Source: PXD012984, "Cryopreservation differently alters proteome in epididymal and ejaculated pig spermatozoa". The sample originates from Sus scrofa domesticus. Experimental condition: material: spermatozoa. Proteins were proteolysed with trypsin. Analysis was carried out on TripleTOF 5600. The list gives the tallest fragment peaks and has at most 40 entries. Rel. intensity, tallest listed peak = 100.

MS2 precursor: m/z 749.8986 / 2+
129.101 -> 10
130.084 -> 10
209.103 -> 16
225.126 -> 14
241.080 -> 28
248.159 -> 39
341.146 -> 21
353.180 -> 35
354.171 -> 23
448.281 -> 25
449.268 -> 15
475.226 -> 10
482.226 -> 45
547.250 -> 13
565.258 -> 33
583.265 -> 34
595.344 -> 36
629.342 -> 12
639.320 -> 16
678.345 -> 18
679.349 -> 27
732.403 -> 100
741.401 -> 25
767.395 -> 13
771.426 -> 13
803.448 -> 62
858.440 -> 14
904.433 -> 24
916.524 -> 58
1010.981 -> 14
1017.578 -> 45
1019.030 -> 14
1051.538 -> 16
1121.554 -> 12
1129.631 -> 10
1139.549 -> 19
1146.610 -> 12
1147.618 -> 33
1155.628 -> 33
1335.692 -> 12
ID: [-17.0265]-QIQETLAHFSLTK
How sure: near certain
Also possible: nothing close
Mods: cyclisation to pyroglutamate on the N-terminus | Calculated monoisotopic mass: 1497.7827 Da | Intensity explained: 61% | Neutral mass: 1497.783 Da
Explained peaks:
129.101 -> 10 "y1-H2O"
130.084 -> 10 "y1-NH3"
209.103 -> 16 "int(AH)"
225.126 -> 14 "b2"
241.080 -> 28 "?"
248.159 -> 39 "y2"
341.146 -> 21 "?"
353.180 -> 35 "b3"
354.171 -> 23 "?"
448.281 -> 25 "y4"
449.268 -> 15 "?"
475.226 -> 10 "?"
482.226 -> 45 "b4"
547.250 -> 13 "?"
565.258 -> 33 "b5-H2O"
583.265 -> 34 "b5"
595.344 -> 36 "y5"
629.342 -> 12 "?"
639.320 -> 16 "?"
678.345 -> 18 "b6-H2O"
679.349 -> 27 "?"
732.403 -> 100 "y6"
741.401 -> 25 "?"
767.395 -> 13 "b7"
771.426 -> 13 "?"
803.448 -> 62 "y7"
858.440 -> 14 "?"
904.433 -> 24 "?"
916.524 -> 58 "y8"
1010.981 -> 14 "?"
1017.578 -> 45 "y9"
1019.030 -> 14 "?"
1051.538 -> 16 "b9"
1121.554 -> 12 "?"
1129.631 -> 10 "?"
1139.549 -> 19 "?"
1146.610 -> 12 "y10"
1147.618 -> 33 "?"
1155.628 -> 33 "?"
1335.692 -> 12 "?"